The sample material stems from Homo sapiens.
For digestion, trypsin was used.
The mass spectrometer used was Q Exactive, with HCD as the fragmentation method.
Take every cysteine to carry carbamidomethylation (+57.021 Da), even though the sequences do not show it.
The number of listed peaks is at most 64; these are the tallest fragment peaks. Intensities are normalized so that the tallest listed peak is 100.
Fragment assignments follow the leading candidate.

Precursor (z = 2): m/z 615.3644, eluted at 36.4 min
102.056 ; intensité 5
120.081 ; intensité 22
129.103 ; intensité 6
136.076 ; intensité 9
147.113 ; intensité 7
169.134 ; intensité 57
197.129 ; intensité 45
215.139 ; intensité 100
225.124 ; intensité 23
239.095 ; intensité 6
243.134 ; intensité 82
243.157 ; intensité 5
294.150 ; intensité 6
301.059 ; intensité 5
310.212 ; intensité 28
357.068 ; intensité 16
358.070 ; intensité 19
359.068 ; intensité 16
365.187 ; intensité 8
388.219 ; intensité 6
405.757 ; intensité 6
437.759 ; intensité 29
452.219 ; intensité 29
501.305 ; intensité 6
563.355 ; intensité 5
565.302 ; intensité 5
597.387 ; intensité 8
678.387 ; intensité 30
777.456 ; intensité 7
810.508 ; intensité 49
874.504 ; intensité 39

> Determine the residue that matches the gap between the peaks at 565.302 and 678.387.
With a residue mass of 113.084, leucine or isoleucine (L/I) matches the gap of 113.085.

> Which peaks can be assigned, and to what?
y1 +K = 147.11, y2 +M(+15.99) = 294.15, y3 +A = 365.19, y4 +S = 452.22, y5 +I = 565.30, y6 +L = 678.39, y7 +V = 777.46, y8 +P = 874.50, y8++ = 437.76, b2 +EL = 243.13, y1-H2O = 129.10, y4-CH4SO = 388.22, y5-CH4SO = 501.31, y8-CH4SO = 810.51, y8-CH4SO++ = 405.76, b2-H2O = 225.12, a1 = 102.06, a2 = 215.14, internal PV-CO = 169.13, internal PV = 197.13, internal LPV = 310.21

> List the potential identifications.
ELLPVLISAM(+15.99)K - near certain, 99%

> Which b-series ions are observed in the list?
b2.

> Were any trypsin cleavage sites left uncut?
None.

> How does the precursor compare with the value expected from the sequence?
A theoretical m/z of 615.3623 puts the error at +3.4 ppm.